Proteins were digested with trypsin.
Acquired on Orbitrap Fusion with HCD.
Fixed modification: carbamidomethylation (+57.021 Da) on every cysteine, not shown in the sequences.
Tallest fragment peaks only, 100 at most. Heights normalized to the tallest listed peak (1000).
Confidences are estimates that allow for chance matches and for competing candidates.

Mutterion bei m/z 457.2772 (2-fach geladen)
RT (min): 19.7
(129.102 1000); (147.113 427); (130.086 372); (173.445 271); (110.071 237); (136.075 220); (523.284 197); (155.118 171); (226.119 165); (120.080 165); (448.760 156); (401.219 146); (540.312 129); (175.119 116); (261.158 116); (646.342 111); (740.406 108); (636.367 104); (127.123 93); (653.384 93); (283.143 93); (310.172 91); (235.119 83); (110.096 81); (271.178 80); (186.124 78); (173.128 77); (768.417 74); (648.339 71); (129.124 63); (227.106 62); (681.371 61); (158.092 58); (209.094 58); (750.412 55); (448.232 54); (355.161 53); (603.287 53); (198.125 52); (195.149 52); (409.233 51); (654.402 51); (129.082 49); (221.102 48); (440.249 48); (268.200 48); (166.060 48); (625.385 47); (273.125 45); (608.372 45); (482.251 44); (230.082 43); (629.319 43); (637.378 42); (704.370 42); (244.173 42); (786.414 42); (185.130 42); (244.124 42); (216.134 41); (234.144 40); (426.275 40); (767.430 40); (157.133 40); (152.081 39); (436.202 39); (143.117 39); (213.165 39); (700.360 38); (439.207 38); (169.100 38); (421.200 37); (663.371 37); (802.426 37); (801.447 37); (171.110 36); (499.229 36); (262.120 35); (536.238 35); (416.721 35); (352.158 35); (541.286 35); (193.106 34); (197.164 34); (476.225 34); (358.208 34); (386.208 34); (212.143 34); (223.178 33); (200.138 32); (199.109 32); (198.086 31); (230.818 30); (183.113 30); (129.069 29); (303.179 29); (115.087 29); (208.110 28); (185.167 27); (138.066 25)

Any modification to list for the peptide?
Yes, specifically an acetaldehyde adduct on the N-terminus.

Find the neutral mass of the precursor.
Take the m/z, subtract 1.00728, multiply what remains by 2, and you get 912.540 Da.

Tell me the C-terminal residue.
Residue: lysine (K).

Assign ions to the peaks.
y_1 +K = 147.11; y_2 +N = 261.16; y_6 = 646.34; b_1 +(+26)-K = 155.12; b_2 +L = 268.20; b_4 +TG = 426.28; b_5 +N = 540.31; b_7 +LN = 767.43; y_1-18 = 129.10; y_1-17 = 130.09; y_6-17 = 629.32; b_5-17 = 523.28; b_6-17 = 636.37; b_7-17 = 750.41; a_1 = 127.12; p-17(2+) = 448.76

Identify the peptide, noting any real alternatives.
  (+26)-KLTGNLNK - 0.85

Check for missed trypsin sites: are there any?
Cleavage was missed after K1, for a total of 1.

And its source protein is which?
Protein RecA (recA, Q8RFY0), residues 191 to 198.

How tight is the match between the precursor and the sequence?
The m/z should be 457.2769 in theory, so the error is +0.6 ppm.